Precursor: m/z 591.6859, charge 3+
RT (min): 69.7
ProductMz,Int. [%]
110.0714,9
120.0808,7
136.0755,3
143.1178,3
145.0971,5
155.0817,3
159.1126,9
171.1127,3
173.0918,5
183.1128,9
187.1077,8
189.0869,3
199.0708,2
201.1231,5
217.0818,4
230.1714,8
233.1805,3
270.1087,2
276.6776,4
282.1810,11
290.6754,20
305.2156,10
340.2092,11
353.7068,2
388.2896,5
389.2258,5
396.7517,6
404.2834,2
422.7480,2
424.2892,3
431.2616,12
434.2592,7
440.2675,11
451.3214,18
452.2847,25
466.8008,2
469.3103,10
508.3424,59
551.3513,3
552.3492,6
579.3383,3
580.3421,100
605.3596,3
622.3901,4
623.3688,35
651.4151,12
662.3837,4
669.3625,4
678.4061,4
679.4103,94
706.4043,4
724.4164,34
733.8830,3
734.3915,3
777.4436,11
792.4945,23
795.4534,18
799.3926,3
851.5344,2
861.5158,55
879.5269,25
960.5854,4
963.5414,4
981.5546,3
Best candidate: [TMTpro]-FQVLSVATDGK[TMTpro]
Posterior probability: 99%
Alternatives: n/a
PTMs: a TMTpro tag on the N-terminus and a TMTpro tag on K11; Monoisotopic mass: 1772.0329 Da; Error: +1.7 ppm; Backbone bonds with an ion: 10 of 10; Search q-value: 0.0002; Taxon: Homo sapiens; Observed mass: 1772.036 Da; Order not fixed by the main ion series: none
Interpreted peaks:
| m/z | ion |
|---|---|
| 580.3421 | b2 |
| 679.4103 | b3 |
| 508.3424 | y2 |
| 861.5158 | b5-H2O |
| 623.3688 | y3 |
| 724.4164 | y4 |
| 452.2847 | b1 |
| 879.5269 | b5 |
| 792.4945 | b4 |
| 451.3214 | y1 |
| 795.4534 | y5 |
| 651.4151 | a3 |
| 777.4436 | y5-H2O |
| 305.2156 | whole tag |
| 183.1128 | LS-H2O internal |
| 159.1126 | SV-CO internal |
| 187.1077 | SV internal |
| 120.0808 | imm. F |
| 552.3492 | a2 |
| 173.0918 | AT internal |
| 145.0971 | AT-CO internal |
| 201.1231 | LS internal |
| 389.2258 | y5-H2O++ |
| 662.3837 | b3-NH3 |
| 960.5854 | b6-H2O |
| 706.4043 | y4-H2O |
| 217.0818 | TD internal |
| 963.5414 | y7-H2O |
| 981.5546 | y7 |
| 605.3596 | y3-H2O |
| 424.2892 | a1 |
| 189.0869 | TD-CO internal |
| 155.0817 | AT-H2O internal |
| 143.1178 | VA-CO internal |
| 171.1127 | VA internal |
| 353.7068 | y4-H2O++ |
| 851.5344 | a5 |
| 199.0708 | TD-H2O internal |

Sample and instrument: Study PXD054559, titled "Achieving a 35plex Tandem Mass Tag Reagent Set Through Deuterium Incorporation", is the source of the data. The sample was obtained from Homo sapiens. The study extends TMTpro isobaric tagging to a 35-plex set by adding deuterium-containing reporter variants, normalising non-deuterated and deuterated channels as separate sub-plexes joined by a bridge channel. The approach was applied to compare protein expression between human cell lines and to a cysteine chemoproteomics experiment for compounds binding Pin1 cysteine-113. Experimental condition: material: cells. The proteins were cleaved with trypsin. Fragmented using HCD.